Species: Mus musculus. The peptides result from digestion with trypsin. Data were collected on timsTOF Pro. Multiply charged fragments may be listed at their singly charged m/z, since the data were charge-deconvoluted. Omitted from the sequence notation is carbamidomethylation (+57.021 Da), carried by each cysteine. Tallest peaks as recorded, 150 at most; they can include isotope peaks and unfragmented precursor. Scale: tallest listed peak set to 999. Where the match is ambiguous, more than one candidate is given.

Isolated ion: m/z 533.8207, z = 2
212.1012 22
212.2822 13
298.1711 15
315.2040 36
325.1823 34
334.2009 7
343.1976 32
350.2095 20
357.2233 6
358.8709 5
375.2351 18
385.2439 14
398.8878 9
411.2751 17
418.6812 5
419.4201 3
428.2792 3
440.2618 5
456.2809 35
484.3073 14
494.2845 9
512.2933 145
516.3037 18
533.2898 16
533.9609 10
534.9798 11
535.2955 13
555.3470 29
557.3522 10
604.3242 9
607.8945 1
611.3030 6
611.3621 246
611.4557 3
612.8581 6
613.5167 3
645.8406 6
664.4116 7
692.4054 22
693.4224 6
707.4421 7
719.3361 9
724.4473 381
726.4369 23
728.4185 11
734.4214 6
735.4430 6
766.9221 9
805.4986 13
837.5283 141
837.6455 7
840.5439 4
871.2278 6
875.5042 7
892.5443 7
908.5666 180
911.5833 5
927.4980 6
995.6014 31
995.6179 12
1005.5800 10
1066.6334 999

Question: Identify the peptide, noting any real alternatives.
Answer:
#1 ASAILVHLSR - confident, 99%

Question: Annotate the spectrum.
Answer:
375.2351 y3
512.2933 y4
611.3621 y5
724.4473 y6
837.5283 y7
908.5666 y8
995.6014 y9
343.1976 b4
456.2809 b5
555.3470 b6
692.4054 b7
805.4986 b8
357.2233 y3-H2O
494.2845 y4-H2O
212.1012 b3-H2O
315.2040 a4
664.4116 a7
1066.6334 precursor
385.2439 int. SAIL

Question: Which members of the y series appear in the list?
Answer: y3, y4, y5, y6, y7, y8 and y9.